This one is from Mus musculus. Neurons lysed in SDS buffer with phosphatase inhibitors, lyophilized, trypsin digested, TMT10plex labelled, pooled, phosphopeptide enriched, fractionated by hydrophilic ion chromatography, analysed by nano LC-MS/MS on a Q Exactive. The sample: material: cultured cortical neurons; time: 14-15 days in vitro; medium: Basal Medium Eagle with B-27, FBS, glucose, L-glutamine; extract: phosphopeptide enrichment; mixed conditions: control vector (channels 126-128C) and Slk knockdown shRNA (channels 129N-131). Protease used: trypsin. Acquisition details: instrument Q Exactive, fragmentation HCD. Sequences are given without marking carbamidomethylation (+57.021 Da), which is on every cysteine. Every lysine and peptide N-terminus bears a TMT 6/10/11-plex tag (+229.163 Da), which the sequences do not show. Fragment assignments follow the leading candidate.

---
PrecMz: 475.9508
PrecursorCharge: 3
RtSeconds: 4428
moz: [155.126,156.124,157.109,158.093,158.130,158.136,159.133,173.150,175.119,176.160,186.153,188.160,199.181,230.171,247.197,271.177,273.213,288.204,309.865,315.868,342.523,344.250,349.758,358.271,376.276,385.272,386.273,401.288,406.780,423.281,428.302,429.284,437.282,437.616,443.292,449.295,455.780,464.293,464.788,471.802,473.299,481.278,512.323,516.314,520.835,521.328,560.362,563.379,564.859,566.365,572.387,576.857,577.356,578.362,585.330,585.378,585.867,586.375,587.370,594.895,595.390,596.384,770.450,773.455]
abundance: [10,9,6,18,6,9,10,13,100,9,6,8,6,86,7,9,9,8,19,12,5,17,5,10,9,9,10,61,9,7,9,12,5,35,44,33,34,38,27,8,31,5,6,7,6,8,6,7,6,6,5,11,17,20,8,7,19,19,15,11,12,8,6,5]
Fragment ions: 175.119: y1; 288.204: y2; 401.288: y3; 516.314: y4; 386.273: b1; 157.109: y1-18; 158.093: y1-17; 271.177: y2-17; 471.802: y6-98(2+); 406.780: b3-98(2+); 464.293: b4-98(2+); 520.835: b5-98(2+); 443.292: p-98(3+); 230.171: intact tag
Shortlist:
1. RKS(+79.97)DLLR (prob. 99%)
Elemental formula: C53[13C]8H111N16[15N]2O18P | Calculated monoisotopic mass: 1424.8270 Da | Mass error: +2.5 ppm | Intensity explained: 41% | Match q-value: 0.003 | Species: Mus musculus | Observed mass: 1424.831 Da | Residues the ladder does not order: K2-S3